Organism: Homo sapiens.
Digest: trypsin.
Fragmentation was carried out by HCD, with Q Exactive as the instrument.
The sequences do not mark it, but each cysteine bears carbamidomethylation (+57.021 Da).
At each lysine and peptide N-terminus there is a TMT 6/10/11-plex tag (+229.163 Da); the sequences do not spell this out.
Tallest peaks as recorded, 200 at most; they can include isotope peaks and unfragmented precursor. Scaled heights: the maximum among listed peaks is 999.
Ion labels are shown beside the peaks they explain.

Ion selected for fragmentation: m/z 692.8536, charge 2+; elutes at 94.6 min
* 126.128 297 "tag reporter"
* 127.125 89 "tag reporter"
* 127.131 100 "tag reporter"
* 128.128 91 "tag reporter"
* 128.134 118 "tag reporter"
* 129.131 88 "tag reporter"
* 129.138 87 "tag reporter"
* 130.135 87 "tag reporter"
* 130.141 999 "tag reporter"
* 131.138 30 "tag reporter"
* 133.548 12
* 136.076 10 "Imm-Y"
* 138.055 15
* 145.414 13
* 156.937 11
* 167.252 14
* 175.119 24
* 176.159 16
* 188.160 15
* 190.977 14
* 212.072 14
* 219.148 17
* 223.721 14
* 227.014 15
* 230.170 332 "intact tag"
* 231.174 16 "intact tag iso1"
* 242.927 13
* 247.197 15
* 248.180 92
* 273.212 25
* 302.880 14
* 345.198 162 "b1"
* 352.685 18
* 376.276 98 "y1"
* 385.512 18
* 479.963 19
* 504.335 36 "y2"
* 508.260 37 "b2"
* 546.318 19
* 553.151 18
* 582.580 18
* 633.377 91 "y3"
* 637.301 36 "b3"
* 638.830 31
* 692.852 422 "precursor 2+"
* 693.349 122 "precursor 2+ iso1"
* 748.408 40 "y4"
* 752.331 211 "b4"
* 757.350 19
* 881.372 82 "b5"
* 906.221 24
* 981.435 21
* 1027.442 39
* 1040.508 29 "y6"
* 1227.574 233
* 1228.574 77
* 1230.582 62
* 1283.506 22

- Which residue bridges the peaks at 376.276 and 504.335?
  A residue mass of 128.059, that of glutamine (Q), matches the observed gap of 128.059.

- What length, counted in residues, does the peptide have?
  Its length is 7 residues.

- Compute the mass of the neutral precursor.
  Computed: 1383.693 Da. Method: (m/z − 1.00728) × 2.

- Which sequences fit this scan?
  DYEDQ(+0.98)QK
Estimated probability: 0.99
Not ruled out: none found

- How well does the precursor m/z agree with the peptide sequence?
  From the calculated m/z, 692.8535, an error of +0.2 ppm follows.

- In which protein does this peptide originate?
  Fibrinogen alpha chain (FGA, P02671), residues 196 to 202.

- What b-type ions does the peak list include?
  b1, b2, b3, b4 and b5.